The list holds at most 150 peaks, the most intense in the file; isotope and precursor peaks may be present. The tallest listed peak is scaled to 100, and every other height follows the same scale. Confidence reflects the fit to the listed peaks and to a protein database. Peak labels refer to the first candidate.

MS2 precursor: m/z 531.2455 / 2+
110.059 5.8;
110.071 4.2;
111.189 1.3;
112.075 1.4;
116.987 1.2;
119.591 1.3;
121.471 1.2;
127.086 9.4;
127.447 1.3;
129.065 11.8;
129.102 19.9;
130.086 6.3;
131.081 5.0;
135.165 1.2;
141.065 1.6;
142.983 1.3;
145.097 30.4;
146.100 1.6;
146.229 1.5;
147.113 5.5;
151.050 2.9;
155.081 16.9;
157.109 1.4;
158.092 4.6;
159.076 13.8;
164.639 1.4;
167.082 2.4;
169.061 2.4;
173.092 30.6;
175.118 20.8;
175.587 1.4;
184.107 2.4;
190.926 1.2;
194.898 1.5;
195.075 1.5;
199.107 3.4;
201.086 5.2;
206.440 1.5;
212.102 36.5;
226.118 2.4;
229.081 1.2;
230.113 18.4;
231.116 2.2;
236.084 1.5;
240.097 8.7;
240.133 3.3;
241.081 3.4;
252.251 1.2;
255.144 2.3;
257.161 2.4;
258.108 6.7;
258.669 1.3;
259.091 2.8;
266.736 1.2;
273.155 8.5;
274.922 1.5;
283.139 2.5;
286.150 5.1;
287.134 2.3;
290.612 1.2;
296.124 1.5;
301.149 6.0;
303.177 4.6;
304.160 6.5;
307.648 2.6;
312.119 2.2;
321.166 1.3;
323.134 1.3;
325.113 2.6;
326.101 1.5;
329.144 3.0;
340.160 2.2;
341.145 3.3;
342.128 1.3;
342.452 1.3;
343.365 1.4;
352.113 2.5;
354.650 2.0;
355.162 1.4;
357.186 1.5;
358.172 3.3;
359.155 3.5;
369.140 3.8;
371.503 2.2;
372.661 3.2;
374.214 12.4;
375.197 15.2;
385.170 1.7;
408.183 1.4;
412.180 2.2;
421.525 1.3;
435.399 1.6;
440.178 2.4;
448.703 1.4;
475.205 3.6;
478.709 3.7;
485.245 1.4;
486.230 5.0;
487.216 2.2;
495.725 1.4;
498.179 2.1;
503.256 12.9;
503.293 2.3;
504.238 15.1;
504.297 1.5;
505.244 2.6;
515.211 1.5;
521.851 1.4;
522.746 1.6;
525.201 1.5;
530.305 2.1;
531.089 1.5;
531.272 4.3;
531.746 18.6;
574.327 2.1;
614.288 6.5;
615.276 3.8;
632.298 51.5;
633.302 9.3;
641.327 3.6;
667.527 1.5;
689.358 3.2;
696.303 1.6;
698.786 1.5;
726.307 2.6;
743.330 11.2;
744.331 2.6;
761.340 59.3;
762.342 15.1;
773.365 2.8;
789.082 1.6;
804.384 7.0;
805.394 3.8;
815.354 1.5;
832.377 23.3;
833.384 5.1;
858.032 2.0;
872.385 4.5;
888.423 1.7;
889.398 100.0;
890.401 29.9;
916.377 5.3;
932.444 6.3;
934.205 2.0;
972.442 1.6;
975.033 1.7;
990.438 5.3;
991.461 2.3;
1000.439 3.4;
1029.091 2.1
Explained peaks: 175.118 y_1 +R, 304.160 y_2 +Q(+0.98), 375.197 y_3 +A, 504.238 y_4 +E, 632.298 y_5 +Q, 761.340 y_6 +E, 832.377 y_7 +A, 889.398 y_8 +G, 990.438 y_9 +T, 495.725 y_9²⁺, 173.092 b_2 +AT, 230.113 b_3 +G, 301.149 b_4 +A, 157.109 y_1-H2O, 158.092 y_1-NH3, 286.150 y_2-H2O, 287.134 y_2-NH3, 357.186 y_3-H2O, 358.172 y_3-NH3, 486.230 y_4-H2O, 487.216 y_4-NH3, 614.288 y_5-H2O, 615.276 y_5-NH3, 307.648 y_5-H2O²⁺, 743.330 y_6-H2O, 372.661 y_6-NH3²⁺, 815.354 y_7-NH3, 408.183 y_7-NH3²⁺, 972.442 y_9-H2O, 155.081 b_2-H2O, 212.102 b_3-H2O, 283.139 b_4-H2O, 412.180 b_5-H2O, 145.097 a_2, 273.155 a_4, 129.065 int(GA), 131.081 int(TG-CO), 141.065 int(TG-H2O), 159.076 int(TG), 201.086 int(AE), 240.097 int(EQ-H2O), 258.108 int(EQ), 329.144 int(AEQ), 359.155 int(TGAE), 146.100 a_2 M+1, 231.116 b_3 M+1, 505.244 y_4 M+1, 633.302 y_5 M+1, 744.331 y_6-H2O M+1, 762.342 y_6 M+1, 833.384 y_7 M+1, 890.401 y_8 M+1
Ranked matches:
- ATGAEQEAQ(+0.98)R [95%]
Modifications: deamidation on Q9
Chemical formula: C41H68N14O19
Theoretical neutral mass: 1060.4785 Da
Intensity explained: 69%
Bond coverage: 9 of 9
Protein: GTPase IMAP family member 4 (GIMAP4, Q9NUV9)
Protein positions: 193-202
Protein's organism: Homo sapiens
Order not fixed by the main ion series: none

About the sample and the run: Source organism: Homo sapiens. Sample details: clinical group: histologically normal; time: adult; material: CD8+ T cells; extract: SDS-PAGE gel protein fractionation; method: gel fractionation, LTQ Orbitrap Elite; fraction: 16. Proteins were cut into peptides with trypsin. How were the ions fragmented? By HCD.